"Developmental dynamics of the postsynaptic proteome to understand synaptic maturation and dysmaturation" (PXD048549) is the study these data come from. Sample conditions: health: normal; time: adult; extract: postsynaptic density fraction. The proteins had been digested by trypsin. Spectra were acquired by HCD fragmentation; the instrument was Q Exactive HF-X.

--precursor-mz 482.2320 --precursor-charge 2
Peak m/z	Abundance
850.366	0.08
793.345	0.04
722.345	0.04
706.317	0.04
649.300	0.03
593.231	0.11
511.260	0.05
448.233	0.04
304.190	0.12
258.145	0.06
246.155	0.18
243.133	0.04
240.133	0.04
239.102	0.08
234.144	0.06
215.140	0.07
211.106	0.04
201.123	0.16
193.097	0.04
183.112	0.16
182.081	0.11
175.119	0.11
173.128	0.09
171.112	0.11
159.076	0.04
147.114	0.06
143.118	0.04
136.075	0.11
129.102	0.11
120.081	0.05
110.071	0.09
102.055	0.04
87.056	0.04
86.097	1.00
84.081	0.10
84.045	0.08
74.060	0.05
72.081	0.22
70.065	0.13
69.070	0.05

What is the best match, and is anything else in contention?
IGSLC(+58.01)ADAR
Probability: 99%

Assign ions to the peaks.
{"86.097": "immonium L/I", "143.118": "a2", "171.112": "b2", "173.128": "internal SL-CO", "175.119": "y1", "183.112": "internal SL-H2O", "201.123": "internal SL", "240.133": "b3-H2O", "246.155": "y2", "258.145": "b3", "593.231": "y5", "706.317": "y6", "793.345": "y7", "850.366": "y8"}

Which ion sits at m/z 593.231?
Assignment for m/z 593.231: y5, i.e. the last 5 residues (CADAR), charge 1+.

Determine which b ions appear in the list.
b2 and b3.